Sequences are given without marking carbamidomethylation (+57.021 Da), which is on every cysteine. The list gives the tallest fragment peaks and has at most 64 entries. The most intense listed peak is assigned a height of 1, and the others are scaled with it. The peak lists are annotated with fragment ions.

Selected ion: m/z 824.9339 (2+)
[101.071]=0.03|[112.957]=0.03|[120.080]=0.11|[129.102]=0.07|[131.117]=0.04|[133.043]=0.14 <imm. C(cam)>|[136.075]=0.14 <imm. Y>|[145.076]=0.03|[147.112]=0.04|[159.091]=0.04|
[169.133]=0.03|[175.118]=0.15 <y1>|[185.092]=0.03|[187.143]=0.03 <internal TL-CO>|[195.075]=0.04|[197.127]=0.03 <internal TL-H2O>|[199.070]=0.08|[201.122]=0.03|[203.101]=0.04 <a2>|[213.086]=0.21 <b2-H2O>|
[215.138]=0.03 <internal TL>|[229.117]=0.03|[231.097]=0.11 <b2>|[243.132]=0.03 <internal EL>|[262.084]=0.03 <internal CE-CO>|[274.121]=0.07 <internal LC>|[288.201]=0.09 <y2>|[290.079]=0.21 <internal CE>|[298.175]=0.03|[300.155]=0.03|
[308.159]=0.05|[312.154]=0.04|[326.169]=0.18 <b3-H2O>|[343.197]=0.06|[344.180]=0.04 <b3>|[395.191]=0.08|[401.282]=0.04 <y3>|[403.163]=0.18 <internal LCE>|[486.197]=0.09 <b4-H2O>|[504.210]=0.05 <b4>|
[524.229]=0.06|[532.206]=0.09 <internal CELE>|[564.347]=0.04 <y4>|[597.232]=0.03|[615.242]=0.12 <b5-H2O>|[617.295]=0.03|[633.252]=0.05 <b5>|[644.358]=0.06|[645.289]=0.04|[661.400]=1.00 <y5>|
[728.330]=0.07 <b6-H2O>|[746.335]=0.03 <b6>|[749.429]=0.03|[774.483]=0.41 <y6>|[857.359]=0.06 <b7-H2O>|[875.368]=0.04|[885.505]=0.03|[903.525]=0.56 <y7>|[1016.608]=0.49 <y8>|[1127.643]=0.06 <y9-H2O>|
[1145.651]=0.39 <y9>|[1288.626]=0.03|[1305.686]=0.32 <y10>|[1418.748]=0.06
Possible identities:
- ETLCELEIPYILR - confident
Share of listed intensity explained: 81% | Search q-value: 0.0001 | Source protein: GST N-terminal domain-containing protein (Mp_6g02770, A0AAF6BMW2) | Residues: 302-314 | Protein's organism: Marchantia polymorpha

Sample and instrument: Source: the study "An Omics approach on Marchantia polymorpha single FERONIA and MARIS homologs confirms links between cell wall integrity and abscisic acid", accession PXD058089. The sample was taken from Marchantia polymorpha. Conditions of this sample: run type: fraction series; material: thallus with rhizoids; pooled conditions: Tak-1, Tak-2, Mpfer-1, Mpmri-1; extract: strong cation exchange fractionation; fraction: SCX fraction 7. Proteins were subjected to digestion with trypsin. Fragmentation: HCD; instrument: Q Exactive Plus.